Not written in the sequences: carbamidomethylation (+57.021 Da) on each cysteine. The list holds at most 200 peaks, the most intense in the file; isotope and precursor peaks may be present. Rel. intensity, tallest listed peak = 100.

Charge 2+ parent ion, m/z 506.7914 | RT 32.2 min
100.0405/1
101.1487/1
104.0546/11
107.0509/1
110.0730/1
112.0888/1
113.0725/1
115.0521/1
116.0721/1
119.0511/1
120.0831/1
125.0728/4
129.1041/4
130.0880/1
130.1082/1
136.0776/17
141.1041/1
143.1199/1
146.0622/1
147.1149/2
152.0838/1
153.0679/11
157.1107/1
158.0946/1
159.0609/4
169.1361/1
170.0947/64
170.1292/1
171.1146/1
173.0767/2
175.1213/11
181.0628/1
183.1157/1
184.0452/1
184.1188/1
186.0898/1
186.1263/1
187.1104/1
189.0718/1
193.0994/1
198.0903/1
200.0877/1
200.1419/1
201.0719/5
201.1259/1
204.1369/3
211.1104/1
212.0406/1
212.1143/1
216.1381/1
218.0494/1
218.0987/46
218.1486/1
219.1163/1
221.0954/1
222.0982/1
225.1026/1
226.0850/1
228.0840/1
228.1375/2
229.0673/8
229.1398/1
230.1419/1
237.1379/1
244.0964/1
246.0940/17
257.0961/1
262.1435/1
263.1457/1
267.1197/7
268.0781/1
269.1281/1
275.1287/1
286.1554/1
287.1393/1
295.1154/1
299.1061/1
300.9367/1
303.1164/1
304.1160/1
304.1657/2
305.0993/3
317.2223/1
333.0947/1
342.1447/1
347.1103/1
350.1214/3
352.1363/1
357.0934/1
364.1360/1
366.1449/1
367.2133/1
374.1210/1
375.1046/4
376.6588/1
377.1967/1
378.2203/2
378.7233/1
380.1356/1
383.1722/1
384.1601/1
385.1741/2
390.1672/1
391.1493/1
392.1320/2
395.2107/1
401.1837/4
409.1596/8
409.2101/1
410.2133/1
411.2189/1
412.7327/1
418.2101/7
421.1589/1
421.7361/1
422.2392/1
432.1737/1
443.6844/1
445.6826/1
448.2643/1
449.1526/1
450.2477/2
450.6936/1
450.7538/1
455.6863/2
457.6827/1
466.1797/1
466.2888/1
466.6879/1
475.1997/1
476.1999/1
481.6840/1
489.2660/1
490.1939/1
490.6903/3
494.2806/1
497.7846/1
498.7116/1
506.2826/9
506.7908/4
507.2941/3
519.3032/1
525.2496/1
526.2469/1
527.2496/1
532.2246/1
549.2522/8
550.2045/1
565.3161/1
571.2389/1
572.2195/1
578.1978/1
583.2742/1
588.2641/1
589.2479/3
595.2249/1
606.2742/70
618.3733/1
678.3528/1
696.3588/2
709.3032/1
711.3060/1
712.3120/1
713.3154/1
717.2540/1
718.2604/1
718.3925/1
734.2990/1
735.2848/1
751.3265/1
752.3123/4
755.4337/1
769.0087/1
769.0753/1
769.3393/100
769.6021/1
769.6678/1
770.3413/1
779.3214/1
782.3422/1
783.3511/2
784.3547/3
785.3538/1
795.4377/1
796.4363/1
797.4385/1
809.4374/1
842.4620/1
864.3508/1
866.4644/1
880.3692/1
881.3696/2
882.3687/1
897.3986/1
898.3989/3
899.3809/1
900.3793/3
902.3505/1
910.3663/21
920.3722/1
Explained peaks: y1 = 147.1149 | y2 = 204.1369 | y3 = 317.2223 | y4 = 448.2643 | y5 = 519.3032 | y6 = 618.3733 | y7 = 755.4337 | y7++ = 378.2203 | y8 = 842.4620 | y8++ = 421.7361 | y9++ = 450.2477 | b2 = 171.1146 | b4 = 395.2107 | b5 = 494.2806 | b6 = 565.3161 | b7 = 696.3588 | b8 = 809.4374 | b9 = 866.4644 | y1-H2O = 129.1041 | y1-NH3 = 130.0880 | y2-H2O = 186.1263 | y2-NH3 = 187.1104 | y8-H2O++ = 412.7327 | b4-H2O = 377.1967 | b7-H2O = 678.3528 | a2 = 143.1199 | a4 = 367.2133 | p-H2O++ = 497.7846 | p++ = 506.7908 | Imm-M = 104.0546 | Imm-H = 110.0730 | y1-H2O iso1 = 130.1082 | y7++ iso1 = 378.7233 | y8++ iso1 = 422.2392 | y9++ iso1 = 450.7538 | p++ iso1 = 507.2941
Sequence: LGSHVAMIGK, strong
Formula: C44H77N13O12S
Monoisotopic mass: 1011.5535 Da
Matched intensity: 8%
Bonds covered: 9 of 9
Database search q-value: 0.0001
Protein: Ribokinase (rbsK, A0AAW9K6Q3)
Protein positions: 51-60
Organism: Carnobacterium maltaromaticum
Neutral mass: 1011.568 Da
Probable second peptide in the scan: NMYGMNER (2+), giving y1 = 175.1213 | b2 = 246.0940 | y2 = 304.1657 | b3 = 409.1596 | y3 = 418.2101 | b4 = 466.1797 | y4 = 549.2522 | y5 = 606.2742 | y6 = 769.3393 | y7 = 900.3793

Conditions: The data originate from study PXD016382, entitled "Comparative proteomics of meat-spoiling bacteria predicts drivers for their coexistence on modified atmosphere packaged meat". Experimental condition: material: bacterial cells; medium: meat simulation medium; time: exponential growth phase. Digest: trypsin. Instrument used: Q Exactive HF-X. Fragmentation used: HCD.